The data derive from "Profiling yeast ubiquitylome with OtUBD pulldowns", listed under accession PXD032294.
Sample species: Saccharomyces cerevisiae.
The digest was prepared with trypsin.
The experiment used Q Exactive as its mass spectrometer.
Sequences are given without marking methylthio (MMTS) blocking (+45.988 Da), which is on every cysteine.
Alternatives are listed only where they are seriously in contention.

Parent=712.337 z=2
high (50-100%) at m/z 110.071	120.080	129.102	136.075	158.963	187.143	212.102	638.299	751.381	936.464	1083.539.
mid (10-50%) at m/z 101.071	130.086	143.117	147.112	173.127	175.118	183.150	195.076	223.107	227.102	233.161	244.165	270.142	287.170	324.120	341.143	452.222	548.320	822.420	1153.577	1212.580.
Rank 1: NPEFNAIWNYR
ID confidence: 90%
Mods: none
Monoisotopic mass: 1422.6680 Da
Bonds covered: 8 of 10
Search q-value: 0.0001
Source protein: Geranylgeranyl transferase type-2 subunit alpha (BET4, Q00618)
Position in protein: 59-69
Taxon: Saccharomyces cerevisiae
What each peak is:
m/z 1083.539: y8
m/z 936.464: y7
m/z 120.080: imm F
m/z 751.381: y5
m/z 638.299: y4
m/z 212.102: b2
m/z 136.075: imm Y
m/z 822.420: y6
m/z 341.143: b3
m/z 452.222: y3
m/z 195.076: b2-NH3
m/z 227.102: PE internal
m/z 175.118: y1
m/z 1212.580: y9
m/z 324.120: b3-NH3